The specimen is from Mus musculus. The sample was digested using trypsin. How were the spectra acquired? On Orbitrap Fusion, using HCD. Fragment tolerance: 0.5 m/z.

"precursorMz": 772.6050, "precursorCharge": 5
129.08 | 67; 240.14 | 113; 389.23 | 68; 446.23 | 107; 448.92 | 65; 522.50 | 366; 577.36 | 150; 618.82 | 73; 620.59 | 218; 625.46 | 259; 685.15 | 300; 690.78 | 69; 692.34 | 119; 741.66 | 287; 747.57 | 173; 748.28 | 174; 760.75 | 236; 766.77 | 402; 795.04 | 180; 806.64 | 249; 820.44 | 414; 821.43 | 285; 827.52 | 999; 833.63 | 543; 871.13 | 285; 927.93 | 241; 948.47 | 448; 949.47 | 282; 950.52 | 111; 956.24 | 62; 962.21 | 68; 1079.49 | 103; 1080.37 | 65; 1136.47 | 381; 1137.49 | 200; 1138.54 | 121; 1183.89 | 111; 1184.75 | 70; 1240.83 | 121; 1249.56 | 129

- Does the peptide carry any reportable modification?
  None.

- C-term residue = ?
  Lysine, i.e. K.

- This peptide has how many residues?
  It contains 36 residues.

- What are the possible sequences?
  1) RVERLELFPVELEKDSEGLGISIIGMGAGADMGLEK (confidence 99%)

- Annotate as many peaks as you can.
  389.23: y3
446.23: y4
448.92: b7²⁺
522.50: b8²⁺
577.36: y5
620.59: b10²⁺
625.46: y13²⁺
685.15: b11²⁺
692.34: y6
741.66: b12²⁺
747.57: b19³⁺
766.77: b20³⁺
820.44: y8
871.13: b23³⁺
927.93: b15²⁺ or b25³⁺
948.47: y10
949.47: y10 iso1
962.21: b16-H2O²⁺
1079.49: y11
1080.37: y11 iso1
1136.47: y12
1137.49: y12 iso1
1249.56: y13

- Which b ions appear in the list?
  b7, b8, b10, b11, b12, b19, b20 and b23.